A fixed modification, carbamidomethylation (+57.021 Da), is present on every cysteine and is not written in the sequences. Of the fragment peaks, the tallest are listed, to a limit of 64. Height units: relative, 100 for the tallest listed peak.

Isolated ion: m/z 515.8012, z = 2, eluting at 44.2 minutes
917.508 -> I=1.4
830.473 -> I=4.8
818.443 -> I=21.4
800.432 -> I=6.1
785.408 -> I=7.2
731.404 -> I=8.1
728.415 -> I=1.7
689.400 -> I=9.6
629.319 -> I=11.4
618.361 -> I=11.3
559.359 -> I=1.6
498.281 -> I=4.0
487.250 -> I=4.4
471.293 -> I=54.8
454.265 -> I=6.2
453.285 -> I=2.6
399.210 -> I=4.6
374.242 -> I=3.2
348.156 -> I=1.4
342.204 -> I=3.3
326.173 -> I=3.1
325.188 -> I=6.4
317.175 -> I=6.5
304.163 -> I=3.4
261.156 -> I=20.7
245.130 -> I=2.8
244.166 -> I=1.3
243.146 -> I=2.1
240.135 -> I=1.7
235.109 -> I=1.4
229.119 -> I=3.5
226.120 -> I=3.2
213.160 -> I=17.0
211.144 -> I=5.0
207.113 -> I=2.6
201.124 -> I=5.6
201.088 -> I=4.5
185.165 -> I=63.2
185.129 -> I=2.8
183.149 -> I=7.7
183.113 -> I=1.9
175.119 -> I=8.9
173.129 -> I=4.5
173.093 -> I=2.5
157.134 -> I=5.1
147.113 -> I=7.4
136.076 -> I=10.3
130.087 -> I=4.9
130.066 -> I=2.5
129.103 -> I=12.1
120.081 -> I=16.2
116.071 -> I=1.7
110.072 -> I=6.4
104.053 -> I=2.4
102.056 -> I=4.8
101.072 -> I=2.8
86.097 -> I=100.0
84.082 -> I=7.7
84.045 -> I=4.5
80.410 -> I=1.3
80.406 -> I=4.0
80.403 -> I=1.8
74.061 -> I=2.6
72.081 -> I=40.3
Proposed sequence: LVEAFPINK - very strong, 99%
Modified residues: none; Elemental formula: C49H79N11O13; Monoisotopic mass: 1029.5859 Da; Matched intensity: 78%; Cleavages seen: 8 of 8; From protein: Acyl-coenzyme A thioesterase 8 (A0A5K4F0G6); Protein's organism: Schistosoma mansoni; Measured neutral mass: 1029.588 Da
Fragment assignments: 72.081 [imm V], 84.045 [imm E-H2O], 84.082 [imm K-NH3], 86.097 [imm L/I], 102.056 [imm E], 120.081 [imm F], 129.103 [y1-H2O], 130.087 [y1-NH3], 147.113 [y1], 173.093 [internal EA-CO], 183.149 [internal PI-CO], 185.165 [a2], 201.088 [internal EA], 201.124 [internal VE-CO], 211.144 [internal PI], 213.160 [b2], 229.119 [internal VE], 243.146 [y2-H2O], 245.130 [internal FP], 261.156 [y2], 325.188 [internal PIN], 342.204 [b3], 348.156 [internal EAF], 374.242 [y3], 453.285 [y4-H2O], 454.265 [y4-NH3], 471.293 [y4], 618.361 [y5], 689.400 [y6], 800.432 [y7-H2O], 818.443 [y7], 917.508 [y8]

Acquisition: Biological source: Schistosoma mansoni. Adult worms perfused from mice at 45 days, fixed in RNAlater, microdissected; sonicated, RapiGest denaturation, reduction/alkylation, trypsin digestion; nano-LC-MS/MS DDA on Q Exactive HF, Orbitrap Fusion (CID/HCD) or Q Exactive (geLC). Sample details: material: esophageal fragment; time: adult, 45 days after mouse infection. Digestion of the proteins employed trypsin.